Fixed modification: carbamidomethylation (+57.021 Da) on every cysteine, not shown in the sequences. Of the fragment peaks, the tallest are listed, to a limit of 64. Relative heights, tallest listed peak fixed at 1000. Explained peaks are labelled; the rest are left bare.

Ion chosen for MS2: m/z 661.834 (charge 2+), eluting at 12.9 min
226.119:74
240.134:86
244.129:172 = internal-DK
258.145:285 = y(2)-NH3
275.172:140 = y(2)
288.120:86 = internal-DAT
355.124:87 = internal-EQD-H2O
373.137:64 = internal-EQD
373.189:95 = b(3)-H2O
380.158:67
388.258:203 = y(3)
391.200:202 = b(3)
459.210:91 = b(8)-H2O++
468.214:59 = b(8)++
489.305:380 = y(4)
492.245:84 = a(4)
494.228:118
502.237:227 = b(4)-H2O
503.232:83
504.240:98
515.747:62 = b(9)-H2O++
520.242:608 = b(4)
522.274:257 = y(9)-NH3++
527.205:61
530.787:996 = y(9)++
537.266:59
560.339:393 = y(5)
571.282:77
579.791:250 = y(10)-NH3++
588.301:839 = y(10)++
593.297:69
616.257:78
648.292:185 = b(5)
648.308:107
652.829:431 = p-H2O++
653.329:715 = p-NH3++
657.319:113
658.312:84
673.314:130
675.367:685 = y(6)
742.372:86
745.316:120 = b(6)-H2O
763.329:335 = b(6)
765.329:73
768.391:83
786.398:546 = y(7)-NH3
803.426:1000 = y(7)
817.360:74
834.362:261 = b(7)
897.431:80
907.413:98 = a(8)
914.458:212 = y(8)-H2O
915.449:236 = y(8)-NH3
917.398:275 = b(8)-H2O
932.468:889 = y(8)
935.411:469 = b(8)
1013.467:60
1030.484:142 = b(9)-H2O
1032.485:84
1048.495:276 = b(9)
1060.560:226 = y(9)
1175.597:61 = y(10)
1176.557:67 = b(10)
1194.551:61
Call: FDKEQDATLQK
Estimated confidence: firm, 99%
Alternative assignments: none in contention
Calculated mass: 1321.6514 Da | Share of listed intensity explained: 87% | Bonds covered: 10 of 10 | Stretches of unproven order: none

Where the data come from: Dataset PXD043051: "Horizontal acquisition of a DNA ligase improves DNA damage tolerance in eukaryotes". Sample from Adineta vaga. Experimental condition: material: whole animal soluble protein extract. The proteins had been digested by trypsin. Spectra were acquired on timsTOF Pro.